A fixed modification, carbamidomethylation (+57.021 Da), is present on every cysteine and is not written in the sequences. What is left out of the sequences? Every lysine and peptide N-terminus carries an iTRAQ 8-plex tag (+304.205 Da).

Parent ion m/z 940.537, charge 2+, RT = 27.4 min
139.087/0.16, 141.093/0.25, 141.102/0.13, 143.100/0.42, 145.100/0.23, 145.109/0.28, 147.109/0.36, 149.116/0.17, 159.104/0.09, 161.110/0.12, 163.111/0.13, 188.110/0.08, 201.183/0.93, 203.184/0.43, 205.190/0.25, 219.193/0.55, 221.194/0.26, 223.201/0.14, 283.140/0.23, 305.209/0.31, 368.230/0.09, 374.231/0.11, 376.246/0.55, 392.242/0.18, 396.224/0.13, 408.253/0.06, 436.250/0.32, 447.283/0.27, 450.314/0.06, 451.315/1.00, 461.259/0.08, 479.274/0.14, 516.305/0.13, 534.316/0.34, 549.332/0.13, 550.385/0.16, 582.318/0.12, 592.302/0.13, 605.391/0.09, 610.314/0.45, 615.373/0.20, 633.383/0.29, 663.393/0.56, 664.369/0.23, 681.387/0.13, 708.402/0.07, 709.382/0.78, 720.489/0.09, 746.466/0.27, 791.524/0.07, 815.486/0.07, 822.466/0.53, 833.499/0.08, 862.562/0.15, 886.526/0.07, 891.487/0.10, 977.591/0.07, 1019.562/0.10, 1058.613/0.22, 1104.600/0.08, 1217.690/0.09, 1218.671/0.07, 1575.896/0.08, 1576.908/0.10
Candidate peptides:
1. SSMVIPANIPDK [99%]
Mods: only the fixed ones
Molecular formula: C69[13C]14H142N20[15N]2O24S
Backbone bonds with an ion: 8 of 11
Protein: D-alanine--D-alanine ligase (ddl, B0JHC1)
Taxon: Microcystis aeruginosa
Neutral mass: 1879.059 Da
Stretches of unproven order: P6-N8, P10-D11
Identified fragments: int. PAN (283.140), cleaved tag (305.209), b1 (392.242), int. IPAN (396.224), y1 (451.315), b2-H2O (461.259), b2 (479.274), a3 (582.318), b3-H2O (592.302), b3 (610.314), y3 (663.393), a4 (681.387), b4 (709.382), b5 (822.466), y7 (1058.613), b8 (1104.600), b9 (1217.690)

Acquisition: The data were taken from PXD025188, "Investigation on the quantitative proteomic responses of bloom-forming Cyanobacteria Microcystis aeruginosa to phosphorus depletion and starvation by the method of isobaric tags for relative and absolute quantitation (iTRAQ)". Organism of origin: Microcystis aeruginosa. Protein cleavage by trypsin. Fragment spectra were generated by HCD and measured on Q Exactive HF.